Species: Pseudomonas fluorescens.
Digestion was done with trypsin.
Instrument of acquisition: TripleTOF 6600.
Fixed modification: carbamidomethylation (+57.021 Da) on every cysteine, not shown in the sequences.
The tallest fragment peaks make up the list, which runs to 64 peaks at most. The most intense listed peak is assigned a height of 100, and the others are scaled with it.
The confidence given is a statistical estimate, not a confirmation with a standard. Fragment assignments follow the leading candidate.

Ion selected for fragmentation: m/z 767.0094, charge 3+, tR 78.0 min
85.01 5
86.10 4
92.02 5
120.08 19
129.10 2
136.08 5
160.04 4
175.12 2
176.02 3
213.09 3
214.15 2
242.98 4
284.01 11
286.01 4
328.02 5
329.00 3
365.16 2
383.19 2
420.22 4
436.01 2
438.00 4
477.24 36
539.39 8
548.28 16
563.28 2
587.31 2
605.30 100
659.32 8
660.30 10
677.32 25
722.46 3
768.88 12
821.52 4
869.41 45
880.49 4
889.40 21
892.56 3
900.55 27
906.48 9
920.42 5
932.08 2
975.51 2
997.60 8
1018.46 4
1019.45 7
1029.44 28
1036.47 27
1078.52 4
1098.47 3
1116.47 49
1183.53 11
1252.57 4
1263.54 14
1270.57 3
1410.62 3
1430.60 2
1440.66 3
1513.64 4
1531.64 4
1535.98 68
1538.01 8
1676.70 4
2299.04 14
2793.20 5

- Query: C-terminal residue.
  Arginine, i.e. R.

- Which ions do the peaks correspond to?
  605.30 = y7, 1116.47 = y11, 869.41 = y9, 477.24 = y5, 1029.44 = y10, 1036.47 = b9, 677.32 = b6, 889.40 = b8, 120.08 = imm(F), 548.28 = y6, 1263.54 = y12, 1183.53 = b10, 660.30 = b6-NH3, 659.32 = b6-H2O, 1019.45 = b9-NH3, 136.08 = imm(Y), 420.22 = y4, 86.10 = imm(L/I), 1252.57 = b11-H2O, 1676.70 = b14-H2O, 1513.64 = b13-H2O, 1531.64 = b13, 1018.46 = b9-H2O, 1270.57 = b11, 1410.62 = y13, 1098.47 = y11-H2O, 1430.60 = b12, 563.28 = b5, 175.12 = y1, 214.15 = a2, 383.19 = b4-NH3

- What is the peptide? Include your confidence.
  {"QLASYNPDFFSCTYGAGGSTR": "firm"}

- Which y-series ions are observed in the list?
  y1, y4, y5, y6, y7, y9, y10, y11, y12 and y13.

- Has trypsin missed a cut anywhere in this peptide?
  Missed cleavages: none.

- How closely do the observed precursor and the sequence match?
  Calculated m/z 767.0077 implies an error of +2.3 ppm.

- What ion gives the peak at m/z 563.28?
  The ion at m/z 563.28 is b5, corresponding to the first 5 residues (QLASY), charge 1+.